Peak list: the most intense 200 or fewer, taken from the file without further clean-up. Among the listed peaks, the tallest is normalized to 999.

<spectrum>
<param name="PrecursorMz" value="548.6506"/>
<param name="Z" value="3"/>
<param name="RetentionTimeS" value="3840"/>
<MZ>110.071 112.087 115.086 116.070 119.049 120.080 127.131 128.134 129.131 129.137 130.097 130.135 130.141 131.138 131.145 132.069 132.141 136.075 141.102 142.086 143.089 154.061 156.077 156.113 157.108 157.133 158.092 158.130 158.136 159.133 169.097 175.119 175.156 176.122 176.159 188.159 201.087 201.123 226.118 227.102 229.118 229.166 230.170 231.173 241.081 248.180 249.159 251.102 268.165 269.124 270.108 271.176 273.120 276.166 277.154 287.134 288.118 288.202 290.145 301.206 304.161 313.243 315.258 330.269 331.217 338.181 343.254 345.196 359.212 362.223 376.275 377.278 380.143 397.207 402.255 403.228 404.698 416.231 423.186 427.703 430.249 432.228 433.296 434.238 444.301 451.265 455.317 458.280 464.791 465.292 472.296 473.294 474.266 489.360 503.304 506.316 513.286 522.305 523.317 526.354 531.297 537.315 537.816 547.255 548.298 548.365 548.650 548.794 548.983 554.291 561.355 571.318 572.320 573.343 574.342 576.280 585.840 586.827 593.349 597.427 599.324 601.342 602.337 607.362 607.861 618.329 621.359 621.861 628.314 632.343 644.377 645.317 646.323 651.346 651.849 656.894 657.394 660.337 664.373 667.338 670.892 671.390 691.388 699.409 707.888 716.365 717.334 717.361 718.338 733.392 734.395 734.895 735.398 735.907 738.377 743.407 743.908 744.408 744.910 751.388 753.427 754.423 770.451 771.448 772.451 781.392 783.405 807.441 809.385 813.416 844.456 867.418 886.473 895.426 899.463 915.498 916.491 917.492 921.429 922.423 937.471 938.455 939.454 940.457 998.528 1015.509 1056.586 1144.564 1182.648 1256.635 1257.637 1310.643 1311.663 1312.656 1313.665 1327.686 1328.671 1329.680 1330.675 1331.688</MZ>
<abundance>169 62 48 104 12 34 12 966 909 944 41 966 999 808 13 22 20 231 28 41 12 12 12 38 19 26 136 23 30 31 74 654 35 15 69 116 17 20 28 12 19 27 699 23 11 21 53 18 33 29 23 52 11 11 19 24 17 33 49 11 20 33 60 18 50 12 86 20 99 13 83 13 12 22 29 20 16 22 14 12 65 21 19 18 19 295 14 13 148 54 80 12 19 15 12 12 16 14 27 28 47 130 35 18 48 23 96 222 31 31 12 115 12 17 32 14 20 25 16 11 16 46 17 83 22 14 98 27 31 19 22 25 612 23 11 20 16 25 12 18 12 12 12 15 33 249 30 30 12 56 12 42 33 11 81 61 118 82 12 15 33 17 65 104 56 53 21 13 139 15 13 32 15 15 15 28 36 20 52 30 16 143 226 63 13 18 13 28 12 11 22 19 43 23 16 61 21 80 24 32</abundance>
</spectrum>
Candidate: (+229.16)-LEEDK(+229.16)PAVER
Estimated probability: 0.99
Modifications: a TMT 6/10/11-plex tag on the N-terminus and a TMT 6/10/11-plex tag on K5
Molecular formula: C66[13C]8H124N16[15N]2O23
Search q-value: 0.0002
Source protein: U3 small nucleolar RNA-associated protein 18 homolog (UTP18, Q9Y5J1)
Position in protein: 80-89
Taxon: Homo sapiens
Order not fixed by the main ion series: none
Ions assigned: imm. R-NH3 (112.09), tag reporter (127.13), tag reporter (128.13), tag reporter (129.13), tag reporter (129.14), tag reporter (130.14), tag reporter (130.14), tag reporter (131.14), tag reporter (131.15), tag reporter iso1 (132.14), y1-H2O (157.11), y1-NH3 (158.09), y1 (175.12), y1 iso1 (176.12), whole tag (230.17), whole tag iso1 (231.17), int. PAV (268.17), y5-H2O²⁺ (277.15), y2-NH3 (287.13), y2 (304.16), a1 (315.26), b1 (343.25), int. PAVE (397.21), y3 (403.23), a2 (444.30), y6²⁺ (464.79), y6²⁺ iso1 (465.29), b2 (472.30), y4 (474.27), y7²⁺ (522.31), int. K(+229.16)PA (526.35), b5²⁺ (537.32), b5²⁺ iso1 (537.82), parent³⁺ (548.65), parent³⁺ iso1 (548.98), y5-NH3 (554.29), y5 (571.32), y5 iso1 (572.32), a3 (573.34), b6²⁺ (585.84), y8²⁺ (586.83), b3 (601.34), int. EDK(+229.16) (602.34), b7²⁺ (621.36), b7²⁺ iso1 (621.86), y9²⁺ (651.35), y9²⁺ iso1 (651.85), b8²⁺ (670.89), b8²⁺ iso1 (671.39), b4 (716.37), b5-NH3 (1056.59)

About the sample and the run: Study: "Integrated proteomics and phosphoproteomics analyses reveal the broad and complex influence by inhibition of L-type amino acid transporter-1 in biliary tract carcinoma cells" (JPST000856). Sample species: Homo sapiens. Proteins were subjected to digestion with trypsin. Spectra were acquired on Q Exactive.